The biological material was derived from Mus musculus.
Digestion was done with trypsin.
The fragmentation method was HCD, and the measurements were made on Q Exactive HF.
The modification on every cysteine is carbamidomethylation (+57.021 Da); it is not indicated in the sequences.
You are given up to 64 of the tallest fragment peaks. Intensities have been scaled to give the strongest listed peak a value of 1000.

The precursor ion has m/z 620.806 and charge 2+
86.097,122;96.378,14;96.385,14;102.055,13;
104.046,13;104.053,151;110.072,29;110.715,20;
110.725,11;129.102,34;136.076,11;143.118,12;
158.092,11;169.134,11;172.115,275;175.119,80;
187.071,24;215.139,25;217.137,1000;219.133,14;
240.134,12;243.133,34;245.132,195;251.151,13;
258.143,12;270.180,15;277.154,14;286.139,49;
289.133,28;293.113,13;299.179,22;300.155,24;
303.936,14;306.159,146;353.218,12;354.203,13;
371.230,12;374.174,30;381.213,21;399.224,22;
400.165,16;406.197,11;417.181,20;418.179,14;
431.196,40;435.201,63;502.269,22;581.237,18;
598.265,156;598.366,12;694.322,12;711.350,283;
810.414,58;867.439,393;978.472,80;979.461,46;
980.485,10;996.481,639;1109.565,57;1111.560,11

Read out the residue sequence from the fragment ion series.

Precursor m/z = 620.806, charge = 2+, neutral mass = 1239.597 Da.

Starting from water plus a proton (19.018), the y series reads from the C-terminus:
y1 175.119: +156.101 = R
y2 306.159: +131.040 = M
y3 435.201: +129.042 = E
y4 598.265: +163.064 = Y
y5 711.350: +113.085 = L/I
y6 810.414: +99.064 = V
y7 867.439: +57.025 = G
y8 996.481: +129.042 = E
y9 1109.565: +113.084 = L/I
Remainder from the last y ion to MH+: 131.04 = M

Reading the b ions from the N-terminus, with a proton (1.007) as the start:
b2 245.132: +244.125 = a gap that fits F + P, or L/I + M (order open)
b3 374.174: +129.042 = E
b4 431.196: +57.022 = G

The matched sequence, MIEGVLYEMR, has a theoretical mass of 1239.599 Da. Caveat: nothing in these steps tells L from I.

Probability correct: 99%
Fragment assignments: 86.097 [L/I immonium], 102.055 [E immonium], 104.053 [M immonium], 136.076 [Y immonium], 158.092 [y1-NH3], 175.119 [y1], 187.071 [int. EG], 215.139 [int. IE-CO], 217.137 [a2], 243.133 [int. IE], 245.132 [b2], 270.180 [int. GVL], 277.154 [int. LY], 286.139 [int. EGV], 289.133 [y2-NH3], 293.113 [int. YE], 300.155 [int. IEG], 306.159 [y2], 374.174 [b3], 399.224 [int. IEGV], 406.197 [int. LYE], 418.179 [y3-NH3], 431.196 [b4], 435.201 [y3], 581.237 [y4-NH3], 598.265 [y4], 694.322 [y5-NH3], 711.350 [y5], 810.414 [y6], 867.439 [y7], 978.472 [y8-H2O], 979.461 [y8-NH3], 996.481 [y8], 1109.565 [y9]